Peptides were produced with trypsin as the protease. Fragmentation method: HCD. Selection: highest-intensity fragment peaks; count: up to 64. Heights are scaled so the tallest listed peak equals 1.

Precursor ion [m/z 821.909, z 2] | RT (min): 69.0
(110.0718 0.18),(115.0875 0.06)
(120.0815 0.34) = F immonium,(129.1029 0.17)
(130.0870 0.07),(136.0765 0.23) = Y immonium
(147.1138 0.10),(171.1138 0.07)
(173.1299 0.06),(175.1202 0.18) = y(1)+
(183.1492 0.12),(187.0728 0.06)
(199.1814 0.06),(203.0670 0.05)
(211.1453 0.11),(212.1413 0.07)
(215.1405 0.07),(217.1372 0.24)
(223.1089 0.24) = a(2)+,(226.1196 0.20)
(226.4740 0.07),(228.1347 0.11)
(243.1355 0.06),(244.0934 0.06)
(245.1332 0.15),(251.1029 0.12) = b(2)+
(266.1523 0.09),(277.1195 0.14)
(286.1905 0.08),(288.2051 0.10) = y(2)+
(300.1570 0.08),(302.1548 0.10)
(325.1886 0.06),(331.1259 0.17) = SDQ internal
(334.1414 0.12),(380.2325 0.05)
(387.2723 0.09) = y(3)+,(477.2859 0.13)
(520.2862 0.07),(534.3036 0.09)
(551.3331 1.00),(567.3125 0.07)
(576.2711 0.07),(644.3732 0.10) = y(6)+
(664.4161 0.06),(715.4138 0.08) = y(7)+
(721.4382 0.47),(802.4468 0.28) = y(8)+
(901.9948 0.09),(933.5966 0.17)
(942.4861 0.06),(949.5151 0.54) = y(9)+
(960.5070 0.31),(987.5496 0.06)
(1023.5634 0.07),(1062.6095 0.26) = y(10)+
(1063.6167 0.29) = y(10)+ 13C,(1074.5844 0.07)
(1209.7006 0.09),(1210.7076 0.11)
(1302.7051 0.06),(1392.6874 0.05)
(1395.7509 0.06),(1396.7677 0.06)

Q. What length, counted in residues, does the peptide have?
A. It has 15 residues.

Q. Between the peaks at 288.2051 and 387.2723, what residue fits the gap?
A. The match is valine (V): gap 99.0672, residue mass 99.0684.

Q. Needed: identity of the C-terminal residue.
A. Residue: arginine (R).

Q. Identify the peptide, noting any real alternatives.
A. SYSDQIFSAAADVLR, high, 99%